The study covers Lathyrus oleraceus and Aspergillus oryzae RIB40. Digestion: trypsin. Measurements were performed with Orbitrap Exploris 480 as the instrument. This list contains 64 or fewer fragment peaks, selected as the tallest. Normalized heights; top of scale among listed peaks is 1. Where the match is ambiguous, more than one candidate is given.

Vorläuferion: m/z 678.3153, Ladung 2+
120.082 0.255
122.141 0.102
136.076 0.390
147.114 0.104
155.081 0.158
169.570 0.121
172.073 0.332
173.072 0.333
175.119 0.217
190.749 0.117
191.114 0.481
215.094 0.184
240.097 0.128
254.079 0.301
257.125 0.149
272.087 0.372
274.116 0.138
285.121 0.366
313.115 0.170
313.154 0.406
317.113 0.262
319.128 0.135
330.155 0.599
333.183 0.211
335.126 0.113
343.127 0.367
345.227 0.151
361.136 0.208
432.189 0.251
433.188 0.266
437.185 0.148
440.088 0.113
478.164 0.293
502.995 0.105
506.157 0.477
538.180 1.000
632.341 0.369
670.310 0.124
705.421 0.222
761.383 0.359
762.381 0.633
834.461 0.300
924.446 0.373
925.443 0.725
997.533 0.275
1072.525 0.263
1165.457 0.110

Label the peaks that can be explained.
immonium Y = 136.076; y8 = 924.446; y6 = 632.341; b3 = 285.121; y7 = 761.383; immonium F = 120.082; b4 = 432.189; y1 = 175.119; y3 = 345.227; a3 = 257.125

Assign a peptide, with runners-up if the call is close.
{"[+42.0106]-AGNFYESAEAVR": 0.99}

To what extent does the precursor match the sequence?
Error in ppm: +0.5 (calculated m/z 678.3149).

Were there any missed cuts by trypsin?
None present.

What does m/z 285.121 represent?
The peak at m/z 285.121 is b3: the first 3 residues (AGN), charge 1+.